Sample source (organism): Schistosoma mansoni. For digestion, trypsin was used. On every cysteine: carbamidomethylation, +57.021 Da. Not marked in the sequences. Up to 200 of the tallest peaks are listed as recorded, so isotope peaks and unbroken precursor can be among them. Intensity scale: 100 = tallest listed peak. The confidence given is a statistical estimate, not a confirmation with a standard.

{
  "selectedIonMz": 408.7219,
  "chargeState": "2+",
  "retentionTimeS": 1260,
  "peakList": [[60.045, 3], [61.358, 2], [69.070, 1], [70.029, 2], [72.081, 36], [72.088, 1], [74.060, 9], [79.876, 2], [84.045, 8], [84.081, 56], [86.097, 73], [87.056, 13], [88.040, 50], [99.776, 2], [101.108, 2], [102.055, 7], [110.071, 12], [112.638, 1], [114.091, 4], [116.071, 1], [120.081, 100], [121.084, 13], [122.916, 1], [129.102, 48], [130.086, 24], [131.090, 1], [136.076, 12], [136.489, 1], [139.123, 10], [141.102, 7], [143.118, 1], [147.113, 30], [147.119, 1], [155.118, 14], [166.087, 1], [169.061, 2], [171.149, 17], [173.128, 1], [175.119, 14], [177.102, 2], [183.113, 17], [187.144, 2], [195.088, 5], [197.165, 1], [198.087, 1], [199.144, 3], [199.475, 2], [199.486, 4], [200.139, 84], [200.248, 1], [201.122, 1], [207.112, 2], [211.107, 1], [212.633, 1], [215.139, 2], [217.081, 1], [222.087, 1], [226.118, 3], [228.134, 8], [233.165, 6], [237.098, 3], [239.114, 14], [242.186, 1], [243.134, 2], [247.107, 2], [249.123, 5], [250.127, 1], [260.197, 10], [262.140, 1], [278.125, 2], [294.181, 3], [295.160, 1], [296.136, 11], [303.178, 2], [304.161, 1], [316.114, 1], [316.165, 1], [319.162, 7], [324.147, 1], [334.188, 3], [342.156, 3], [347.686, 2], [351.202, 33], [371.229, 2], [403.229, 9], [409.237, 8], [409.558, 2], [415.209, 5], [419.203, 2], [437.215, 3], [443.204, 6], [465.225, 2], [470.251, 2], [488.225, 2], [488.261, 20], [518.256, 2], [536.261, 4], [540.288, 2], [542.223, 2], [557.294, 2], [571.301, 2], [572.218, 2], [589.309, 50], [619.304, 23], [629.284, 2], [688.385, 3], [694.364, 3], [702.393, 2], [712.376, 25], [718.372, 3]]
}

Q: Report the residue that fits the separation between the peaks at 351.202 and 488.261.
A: Peak-to-peak difference 137.059; matches histidine (H), residue mass 137.059.

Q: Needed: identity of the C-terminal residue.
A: Lysine [K].

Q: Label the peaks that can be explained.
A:
* 120.081 = immonium F
* 200.139 = a2
* 86.097 = immonium L/I
* 84.081 = immonium K-NH3
* 589.309 = y5
* 129.102 = y1-H2O
* 351.202 = y3
* 147.113 = y1
* 130.086 = y1-NH3
* 488.261 = y4
* 239.114 = int(TH)
* 121.084 = immonium F isotope
* 87.056 = a1
* 110.071 = immonium H
* 296.136 = int(THG)
* 74.060 = immonium T
* 228.134 = b2
* 443.204 = int(THGF)
* 195.088 = int(HG)
* 342.156 = int(HGF)
* 294.181 = y2
* 215.139 = int(IT)
* 702.393 = y6
* 187.144 = int(IT-CO)
* 470.251 = y4-H2O
* 101.108 = immonium K
* 571.301 = y5-H2O
* 278.125 = int(THG-H2O)
* 295.160 = y5++
* 211.107 = b2-NH3
* 131.090 = y1-NH3 isotope

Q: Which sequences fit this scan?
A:
1. NITHGFK 0.99

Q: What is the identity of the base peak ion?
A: m/z 120.081 is assigned as immonium F, that is, the immonium ion of phenylalanine.